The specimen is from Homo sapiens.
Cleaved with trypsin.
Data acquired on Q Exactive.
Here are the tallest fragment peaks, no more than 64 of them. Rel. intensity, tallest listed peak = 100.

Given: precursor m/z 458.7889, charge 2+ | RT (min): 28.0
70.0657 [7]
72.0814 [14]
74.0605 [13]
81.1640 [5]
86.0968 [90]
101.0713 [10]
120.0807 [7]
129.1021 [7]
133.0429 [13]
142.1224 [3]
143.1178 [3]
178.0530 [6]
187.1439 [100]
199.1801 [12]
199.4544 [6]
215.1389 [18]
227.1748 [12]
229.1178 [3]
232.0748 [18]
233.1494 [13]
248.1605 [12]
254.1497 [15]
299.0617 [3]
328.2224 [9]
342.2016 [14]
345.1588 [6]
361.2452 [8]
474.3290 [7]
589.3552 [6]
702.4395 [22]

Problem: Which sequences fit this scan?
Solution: TIIDILTK [almost certain, 99%]

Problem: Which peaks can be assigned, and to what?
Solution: [(248.1605, "y2"), (361.2452, "y3"), (474.3290, "y4"), (589.3552, "y5"), (702.4395, "y6"), (215.1389, "b2"), (328.2224, "b3"), (129.1021, "y1-H2O"), (74.0605, "a1"), (187.1439, "a2"), (199.1801, "internal II-CO"), (227.1748, "internal II"), (229.1178, "internal ID"), (342.2016, "internal IID"), (86.0968, "imm. L/I")]

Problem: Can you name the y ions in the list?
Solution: y2, y3, y4, y5 and y6.